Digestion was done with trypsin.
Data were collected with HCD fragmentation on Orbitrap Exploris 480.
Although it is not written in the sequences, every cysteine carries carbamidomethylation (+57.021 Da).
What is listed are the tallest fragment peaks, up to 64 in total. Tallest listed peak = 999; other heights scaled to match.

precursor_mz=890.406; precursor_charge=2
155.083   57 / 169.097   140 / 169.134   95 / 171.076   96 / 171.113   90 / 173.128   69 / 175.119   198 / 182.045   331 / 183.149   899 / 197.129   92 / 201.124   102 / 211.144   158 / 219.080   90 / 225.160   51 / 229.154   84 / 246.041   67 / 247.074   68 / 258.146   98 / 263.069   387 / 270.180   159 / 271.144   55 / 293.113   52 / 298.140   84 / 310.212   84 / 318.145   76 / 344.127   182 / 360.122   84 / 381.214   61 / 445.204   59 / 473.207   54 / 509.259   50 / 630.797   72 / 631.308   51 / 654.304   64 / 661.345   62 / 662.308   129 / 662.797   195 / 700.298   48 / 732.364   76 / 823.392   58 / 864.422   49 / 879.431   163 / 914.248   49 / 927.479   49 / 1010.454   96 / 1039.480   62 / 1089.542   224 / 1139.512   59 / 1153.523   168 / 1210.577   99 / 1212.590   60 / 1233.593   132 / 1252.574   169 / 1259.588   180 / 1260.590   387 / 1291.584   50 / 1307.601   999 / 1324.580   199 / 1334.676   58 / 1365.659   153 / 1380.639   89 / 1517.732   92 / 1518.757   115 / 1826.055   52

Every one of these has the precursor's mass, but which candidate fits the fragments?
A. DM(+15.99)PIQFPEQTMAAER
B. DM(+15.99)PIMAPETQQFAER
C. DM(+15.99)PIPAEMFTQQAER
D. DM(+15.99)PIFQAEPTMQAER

C

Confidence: 99%
Assignments:
175.119 y1
631.308 y5
732.364 y6
879.431 y7
1139.512 y9
1307.601 y11
654.304 y11^2
1517.732 y13
263.069 b2
360.122 b3
473.207 b4
298.140 int. PAE